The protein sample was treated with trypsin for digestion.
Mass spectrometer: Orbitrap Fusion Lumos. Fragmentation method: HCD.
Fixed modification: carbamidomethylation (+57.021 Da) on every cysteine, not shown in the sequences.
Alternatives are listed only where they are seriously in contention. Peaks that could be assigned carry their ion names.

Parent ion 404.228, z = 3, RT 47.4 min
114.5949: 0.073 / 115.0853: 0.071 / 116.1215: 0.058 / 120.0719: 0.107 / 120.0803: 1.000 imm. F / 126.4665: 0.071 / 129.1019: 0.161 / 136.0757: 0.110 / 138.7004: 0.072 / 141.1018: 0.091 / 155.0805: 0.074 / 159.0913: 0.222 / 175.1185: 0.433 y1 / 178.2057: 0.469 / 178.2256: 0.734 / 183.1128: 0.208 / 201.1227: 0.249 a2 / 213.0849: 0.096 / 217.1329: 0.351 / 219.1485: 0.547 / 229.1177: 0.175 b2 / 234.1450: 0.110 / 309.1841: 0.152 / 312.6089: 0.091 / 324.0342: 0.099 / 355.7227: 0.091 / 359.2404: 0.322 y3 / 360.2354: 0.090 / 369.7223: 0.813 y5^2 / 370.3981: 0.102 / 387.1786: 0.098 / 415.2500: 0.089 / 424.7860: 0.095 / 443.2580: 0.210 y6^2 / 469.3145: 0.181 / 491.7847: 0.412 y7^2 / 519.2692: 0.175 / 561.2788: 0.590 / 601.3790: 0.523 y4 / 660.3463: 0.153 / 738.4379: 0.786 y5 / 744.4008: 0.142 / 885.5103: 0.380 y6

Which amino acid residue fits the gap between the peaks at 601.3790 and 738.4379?
The match is histidine (H): gap 137.0589, residue mass 137.0589.

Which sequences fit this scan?
IDPFHK[GG]AIR (prob. 99%)